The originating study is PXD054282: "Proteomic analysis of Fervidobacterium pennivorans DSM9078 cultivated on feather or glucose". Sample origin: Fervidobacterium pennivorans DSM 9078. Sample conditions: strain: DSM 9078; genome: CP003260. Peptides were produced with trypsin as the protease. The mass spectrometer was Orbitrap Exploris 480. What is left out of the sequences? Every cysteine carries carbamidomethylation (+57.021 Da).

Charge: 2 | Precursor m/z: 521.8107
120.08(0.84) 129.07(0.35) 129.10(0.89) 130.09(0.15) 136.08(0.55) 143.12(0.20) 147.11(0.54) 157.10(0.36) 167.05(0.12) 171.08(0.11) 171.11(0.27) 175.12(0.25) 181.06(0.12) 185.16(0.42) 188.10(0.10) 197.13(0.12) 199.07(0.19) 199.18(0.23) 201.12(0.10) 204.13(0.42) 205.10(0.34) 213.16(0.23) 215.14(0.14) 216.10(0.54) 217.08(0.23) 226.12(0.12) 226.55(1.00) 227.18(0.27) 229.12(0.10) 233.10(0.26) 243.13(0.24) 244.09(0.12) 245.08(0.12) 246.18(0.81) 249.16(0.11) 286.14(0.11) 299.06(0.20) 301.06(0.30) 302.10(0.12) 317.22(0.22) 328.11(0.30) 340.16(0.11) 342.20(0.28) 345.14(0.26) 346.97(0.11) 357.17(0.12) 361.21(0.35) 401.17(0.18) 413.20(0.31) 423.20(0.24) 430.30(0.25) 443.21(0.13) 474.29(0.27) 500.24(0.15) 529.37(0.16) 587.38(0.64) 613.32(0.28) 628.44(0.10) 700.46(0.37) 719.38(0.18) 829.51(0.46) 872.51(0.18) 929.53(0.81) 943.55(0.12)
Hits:
- IGDEVVLIGK - 99%
PTMs: none | Formula: C47H83N11O15 | Explained intensity: 27% | Cleavages seen: 9 of 9 | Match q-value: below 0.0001 | Taxon: Fervidobacterium pennivorans | Neutral mass: 1041.607 Da
Annotation:
y1-18: 129.10
y9: 929.53
y1: 147.11
y2: 204.13
b6: 613.32
b2: 171.11
y4: 430.30
y3: 317.22
a2: 143.12
int. GDEV: 401.17
y8: 872.51
y5: 529.37
y1-17: 130.09
int. DEVV: 443.21
int. GDE: 302.10
b3: 286.14
y6: 628.44